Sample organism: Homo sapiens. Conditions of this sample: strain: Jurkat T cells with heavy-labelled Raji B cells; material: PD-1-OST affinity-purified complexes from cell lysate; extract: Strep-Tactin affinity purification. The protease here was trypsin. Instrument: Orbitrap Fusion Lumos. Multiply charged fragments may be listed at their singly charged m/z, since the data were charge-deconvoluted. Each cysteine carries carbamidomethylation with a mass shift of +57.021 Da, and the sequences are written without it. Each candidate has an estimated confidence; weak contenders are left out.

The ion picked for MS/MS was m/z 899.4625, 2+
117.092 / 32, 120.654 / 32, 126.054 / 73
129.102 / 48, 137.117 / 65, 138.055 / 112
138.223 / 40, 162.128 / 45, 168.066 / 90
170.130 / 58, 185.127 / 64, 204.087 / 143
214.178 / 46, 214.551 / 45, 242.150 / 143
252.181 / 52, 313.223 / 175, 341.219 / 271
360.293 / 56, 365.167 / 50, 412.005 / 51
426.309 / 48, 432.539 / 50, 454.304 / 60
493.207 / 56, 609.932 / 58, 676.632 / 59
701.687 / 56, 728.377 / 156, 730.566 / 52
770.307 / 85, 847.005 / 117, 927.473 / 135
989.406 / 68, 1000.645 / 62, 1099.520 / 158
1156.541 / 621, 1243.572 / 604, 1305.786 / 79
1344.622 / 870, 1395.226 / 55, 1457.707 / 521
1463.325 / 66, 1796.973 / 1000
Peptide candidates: {"AIGVLTSGGDAQGMNAAVR(+10)": 0.99}
Modifications: a heavy SILAC label on R19
Molecular formula: C67[13C]6H126N20[15N]4O26S
Precursor error: +1.4 ppm
Explained intensity: 57%
Bonds covered: 9 of 18
Neutral mass: 1796.910 Da
Residues whose order the peaks leave open: A1-I2, G9-D10, A11-Q12, G13-R19
Interpreted peaks:
* 1344.622 = y14
* 1156.541 = y12
* 1243.572 = y13
* 1457.707 = y15
* 341.219 = b4
* 313.223 = a4
* 1099.520 = y11
* 728.377 = y7
* 242.150 = b3
* 927.473 = y9
* 185.127 = b2
* 454.304 = b5
* 426.309 = a5